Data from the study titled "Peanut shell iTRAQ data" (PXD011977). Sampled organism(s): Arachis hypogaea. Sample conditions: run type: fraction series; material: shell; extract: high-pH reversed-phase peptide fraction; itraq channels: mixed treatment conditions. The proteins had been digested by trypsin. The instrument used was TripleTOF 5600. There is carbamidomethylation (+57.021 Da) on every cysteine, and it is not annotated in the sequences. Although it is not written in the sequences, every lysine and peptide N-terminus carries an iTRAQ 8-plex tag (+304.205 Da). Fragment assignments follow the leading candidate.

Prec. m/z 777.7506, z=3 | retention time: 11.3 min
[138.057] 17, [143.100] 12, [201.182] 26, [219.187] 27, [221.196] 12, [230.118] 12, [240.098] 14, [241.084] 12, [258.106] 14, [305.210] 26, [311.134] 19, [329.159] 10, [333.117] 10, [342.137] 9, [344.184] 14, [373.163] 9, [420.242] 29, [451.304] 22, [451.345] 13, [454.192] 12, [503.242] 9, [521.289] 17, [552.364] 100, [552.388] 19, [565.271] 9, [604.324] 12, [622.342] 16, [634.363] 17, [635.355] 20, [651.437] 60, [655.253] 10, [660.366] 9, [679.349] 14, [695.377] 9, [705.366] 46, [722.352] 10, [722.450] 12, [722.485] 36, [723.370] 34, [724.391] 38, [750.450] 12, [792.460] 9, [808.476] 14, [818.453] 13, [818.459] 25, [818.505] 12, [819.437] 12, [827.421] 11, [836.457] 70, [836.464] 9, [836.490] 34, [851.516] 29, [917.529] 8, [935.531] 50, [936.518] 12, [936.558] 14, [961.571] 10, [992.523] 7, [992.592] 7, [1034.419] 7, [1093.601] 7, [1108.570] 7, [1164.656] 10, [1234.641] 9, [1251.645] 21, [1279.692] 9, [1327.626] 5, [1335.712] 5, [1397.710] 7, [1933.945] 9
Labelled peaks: 552.364: y2, 651.437: y3, 722.485: y4, 851.516: y5, 420.242: b1, 521.289: b2, 622.342: b3, 723.370: b4, 836.464: b5, 935.531: b6, 1251.645: b10, 961.571: y6-H2O, 604.324: b3-H2O, 705.366: b4-H2O, 818.459: b5-H2O, 917.529: b6-H2O, 808.476: a5
Assignment: DTTTIVGDGSTQEAVTK [almost certain, 99%]
Modifications: only the fixed ones
Mass error: -5.4 ppm